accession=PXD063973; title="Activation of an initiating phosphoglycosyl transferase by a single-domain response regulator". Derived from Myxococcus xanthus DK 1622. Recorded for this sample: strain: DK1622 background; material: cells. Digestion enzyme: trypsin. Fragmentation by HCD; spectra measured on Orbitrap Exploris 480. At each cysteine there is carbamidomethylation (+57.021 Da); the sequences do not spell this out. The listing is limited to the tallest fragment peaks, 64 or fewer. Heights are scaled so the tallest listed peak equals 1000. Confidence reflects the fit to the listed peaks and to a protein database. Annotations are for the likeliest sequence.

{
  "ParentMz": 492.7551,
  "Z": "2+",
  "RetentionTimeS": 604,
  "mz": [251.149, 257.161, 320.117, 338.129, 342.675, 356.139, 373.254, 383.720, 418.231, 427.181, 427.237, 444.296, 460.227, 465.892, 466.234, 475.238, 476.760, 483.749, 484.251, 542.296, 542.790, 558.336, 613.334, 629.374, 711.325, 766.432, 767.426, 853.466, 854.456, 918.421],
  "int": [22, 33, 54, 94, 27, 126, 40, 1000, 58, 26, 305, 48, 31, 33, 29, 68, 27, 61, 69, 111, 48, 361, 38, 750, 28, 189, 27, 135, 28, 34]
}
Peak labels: 373.254 y3; 444.296 y4; 558.336 y5; 629.374 y6; 766.432 y7; 383.720 y7²⁺; 853.466 y8; 427.237 y8²⁺; 356.139 b3; 427.181 b4; 711.325 b7; 257.161 y2-NH3; 418.231 y8-H2O²⁺; 338.129 b3-H2O; 483.749 p-H2O²⁺; 484.251 p-H2O²⁺ iso1
Putative peptide: MSHANAVVR - firm, 99%
Modifications: none
Molecular formula: C40H69N15O12S
Mass error: -1.5 ppm
Explained intensity: 85%
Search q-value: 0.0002
Protein: ABC transporter, ATP-binding protein (MXAN_2430, Q1D9M3)
Precursor neutral mass: 983.496 Da
Cleavage: one end was not made by the enzyme